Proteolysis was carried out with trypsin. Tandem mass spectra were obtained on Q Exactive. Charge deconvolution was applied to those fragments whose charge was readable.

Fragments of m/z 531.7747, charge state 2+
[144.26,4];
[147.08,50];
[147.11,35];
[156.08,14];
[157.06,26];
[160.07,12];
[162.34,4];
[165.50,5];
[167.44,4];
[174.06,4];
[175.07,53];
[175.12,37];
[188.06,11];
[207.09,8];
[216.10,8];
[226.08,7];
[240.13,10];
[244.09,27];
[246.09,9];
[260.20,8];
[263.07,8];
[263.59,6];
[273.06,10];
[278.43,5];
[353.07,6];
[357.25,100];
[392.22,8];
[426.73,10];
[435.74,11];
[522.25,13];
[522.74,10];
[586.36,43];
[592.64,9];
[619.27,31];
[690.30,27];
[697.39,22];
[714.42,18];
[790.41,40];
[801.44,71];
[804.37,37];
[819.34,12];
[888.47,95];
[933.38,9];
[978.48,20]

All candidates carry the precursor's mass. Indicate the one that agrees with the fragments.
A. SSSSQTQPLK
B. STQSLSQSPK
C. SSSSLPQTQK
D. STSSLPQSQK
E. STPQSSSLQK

Choice A (SSSSQTQPLK). For the b and y ions, the match counts are 8 for A, 1 for B, 5 for C, 1 for D and 1 for E.

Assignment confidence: 99%
Ions assigned:
y1	147.11
y2	260.20
y3	357.25
y5	586.36
y6	714.42
y7	801.44
y8	888.47
b2	175.07
y6-NH3	697.39
y7-H2O++	392.22
y8-H2O++	435.74
b2-H2O	157.06
b3-H2O	244.09
a2	147.08
internal SQ	216.10